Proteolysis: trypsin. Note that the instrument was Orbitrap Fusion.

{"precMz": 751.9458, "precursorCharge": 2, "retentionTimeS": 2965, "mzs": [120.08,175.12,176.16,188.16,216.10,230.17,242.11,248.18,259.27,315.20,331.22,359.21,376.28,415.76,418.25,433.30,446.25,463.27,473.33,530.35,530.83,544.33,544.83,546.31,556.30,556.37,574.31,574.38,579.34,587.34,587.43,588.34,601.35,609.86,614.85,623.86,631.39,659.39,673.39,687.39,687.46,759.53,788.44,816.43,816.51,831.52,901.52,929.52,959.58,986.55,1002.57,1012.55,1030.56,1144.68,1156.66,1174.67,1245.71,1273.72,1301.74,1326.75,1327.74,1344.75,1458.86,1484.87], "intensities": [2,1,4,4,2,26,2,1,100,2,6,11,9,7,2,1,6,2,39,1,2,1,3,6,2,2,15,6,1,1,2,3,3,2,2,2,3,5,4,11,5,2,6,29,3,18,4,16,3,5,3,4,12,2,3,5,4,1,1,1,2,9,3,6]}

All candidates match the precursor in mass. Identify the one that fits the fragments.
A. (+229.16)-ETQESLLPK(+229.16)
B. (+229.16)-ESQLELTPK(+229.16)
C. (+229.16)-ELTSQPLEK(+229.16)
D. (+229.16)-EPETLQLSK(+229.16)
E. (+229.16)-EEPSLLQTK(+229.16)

Candidate B. Matched b and y fragment ions: 5 for A, 13 for B, 4 for C, 3 for D and 3 for E.

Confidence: very high, 99%
Fragment annotation: 216.10 int. SQ; 230.17 intact tag; 331.22 a1; 359.21 b1; 376.28 y1; 418.25 a2; 446.25 b2; 473.33 y2; 546.31 a3; 556.30 b3-H2O; 556.37 y3-H2O; 574.31 b3; 574.38 y3; 659.39 a4; 687.39 b4; 687.46 y4; 788.44 a5; 816.43 b5; 816.51 y5; 901.52 a6; 929.52 b6; 1002.57 a7; 1012.55 b7-H2O; 1030.56 b7; 1144.68 y8